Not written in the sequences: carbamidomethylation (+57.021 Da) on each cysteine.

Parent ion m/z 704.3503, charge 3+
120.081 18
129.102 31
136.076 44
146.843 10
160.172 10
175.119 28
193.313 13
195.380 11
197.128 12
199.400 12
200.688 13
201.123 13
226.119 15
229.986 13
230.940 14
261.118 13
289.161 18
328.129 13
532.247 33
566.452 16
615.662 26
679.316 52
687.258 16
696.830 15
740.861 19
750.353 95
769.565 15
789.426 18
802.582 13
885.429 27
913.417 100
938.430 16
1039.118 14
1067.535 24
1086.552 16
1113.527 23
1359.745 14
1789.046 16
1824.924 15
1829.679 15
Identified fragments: {"y1 +R": 175.119, "y2 +N": 289.161, "y4 +NE": 532.247, "y5 +F": 679.316, "y6 +A": 750.353, "y7 +Y": 913.417, "y9 +SI": 1113.527, "b9": 885.429, "b11-H2O": 1067.535, "internal-IS": 201.123, "imm F": 120.081, "imm Y": 136.076}
Peptide candidates:
* VKGDEELGGISIYAFNENR 90%
Modified residues: none
Chemical formula: C92H143N25O32
Precursor mass error: -1.9 ppm
Backbone bonds with an ion: 8 of 18
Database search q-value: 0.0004
Source protein: Lipopolysaccharide export system permease protein LptG (lptG, P0ADC6)
Position in protein: 166-184
Taxon: Escherichia coli
Measured neutral mass: 2110.029 Da
Stretches of unproven order: V1-G9, S11-I12, N16-E17

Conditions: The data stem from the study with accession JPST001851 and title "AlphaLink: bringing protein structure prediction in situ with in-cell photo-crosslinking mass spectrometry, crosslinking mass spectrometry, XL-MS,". Sampled organism(s): Escherichia coli. The sample: run type: fraction series; strain: K12; material: cells; treatment: photo-leucine labelling and in-cell UV crosslinking; dose: 0.75 mM photo-leucine; time: 22 h growth; medium: M9 minimal medium with 0.2% glucose; extract: membrane fraction, crosslinked peptides enriched by SCX and SEC; fraction: SCX20_SEC10. Protease for the digest: trypsin. The mass spectrometer was Orbitrap Fusion Lumos.